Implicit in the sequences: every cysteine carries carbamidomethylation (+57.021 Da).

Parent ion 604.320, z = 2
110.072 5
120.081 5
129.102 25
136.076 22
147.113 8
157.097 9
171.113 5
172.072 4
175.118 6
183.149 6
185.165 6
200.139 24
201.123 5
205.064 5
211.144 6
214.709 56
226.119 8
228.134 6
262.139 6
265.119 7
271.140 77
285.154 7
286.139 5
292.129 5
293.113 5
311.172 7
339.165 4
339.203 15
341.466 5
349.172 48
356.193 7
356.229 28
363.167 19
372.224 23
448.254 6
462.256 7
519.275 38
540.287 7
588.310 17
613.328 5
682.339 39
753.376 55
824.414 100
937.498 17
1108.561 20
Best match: VGNIAAYGISDK
Confidence in the match: high
Modified residues: none | Elemental formula: C53H86N14O18 | Calculated mass: 1206.6245 Da | Bond coverage: 11 of 11
Interpreted peaks:
a2	129.10
imm Y	136.08
y1	147.11
b2	157.10
internal GI	171.11
internal GN	172.07
internal NI-CO	200.14
internal IS	201.12
internal NI	228.13
y2	262.14
b3	271.14
internal GNI	285.15
internal AYG	292.13
y3	349.17
internal GNIA	356.19
internal AAYG	363.17
y4	462.26
y5	519.28
y6	682.34
y7	753.38
y8	824.41
y9	937.50
y11	1108.56

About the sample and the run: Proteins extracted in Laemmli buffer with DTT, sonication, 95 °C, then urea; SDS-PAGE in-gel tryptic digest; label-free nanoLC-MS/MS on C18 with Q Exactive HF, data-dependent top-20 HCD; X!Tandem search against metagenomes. The sample: organism: microbial mat metagenome (Epsilon- and Gammaproteobacteria); material: filamentous microbial biofilm; setting: shallow-water marine gas vent, about 3 m depth; extract: total protein, Laemmli buffer and urea, in-gel trypsin digest; method: label-free nanoLC-MS/MS, C18, Q Exactive HF, data-dependent acquisition. The peptides result from digestion with trypsin.